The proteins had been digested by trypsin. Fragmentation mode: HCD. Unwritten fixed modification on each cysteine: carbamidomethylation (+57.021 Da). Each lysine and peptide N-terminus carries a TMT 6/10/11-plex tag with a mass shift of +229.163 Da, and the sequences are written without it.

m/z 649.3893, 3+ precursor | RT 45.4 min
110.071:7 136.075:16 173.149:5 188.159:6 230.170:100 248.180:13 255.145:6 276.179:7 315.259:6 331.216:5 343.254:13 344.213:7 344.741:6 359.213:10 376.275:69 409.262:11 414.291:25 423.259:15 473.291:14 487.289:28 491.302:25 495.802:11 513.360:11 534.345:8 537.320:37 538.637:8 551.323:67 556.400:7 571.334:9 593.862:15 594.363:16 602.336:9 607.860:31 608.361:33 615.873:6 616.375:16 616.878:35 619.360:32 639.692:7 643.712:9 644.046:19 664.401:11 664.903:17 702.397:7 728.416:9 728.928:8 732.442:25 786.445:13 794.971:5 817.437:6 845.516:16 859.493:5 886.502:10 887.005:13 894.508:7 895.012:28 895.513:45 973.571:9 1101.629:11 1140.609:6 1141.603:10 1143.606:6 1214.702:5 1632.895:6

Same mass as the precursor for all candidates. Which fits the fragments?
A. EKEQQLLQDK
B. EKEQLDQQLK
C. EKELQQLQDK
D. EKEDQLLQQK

The answer is A, EKEQQLLQDK. Compare the matched b and y ions: 14 for A, 8 for B, 12 for C and 6 for D.

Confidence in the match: 0.99
Peaks accounted for:
- whole tag, 230.170
- a1+, 331.216
- b1+, 359.213
- y1+, 376.275
- b3++, 423.259
- y2-H2O+, 473.291
- b4++, 487.289
- y2+, 491.302
- b5++, 551.323
- y3-NH3+, 602.336
- b6++, 607.860
- b6++ isotope, 608.361
- y3+, 619.360
- prec-NH3+++, 643.712
- prec-NH3+++ isotope, 644.046
- b7++, 664.401
- b7++ isotope, 664.903
- y4+, 732.442
- b3+, 845.516
- b4+, 973.571
- b5+, 1101.629
- b6+, 1214.702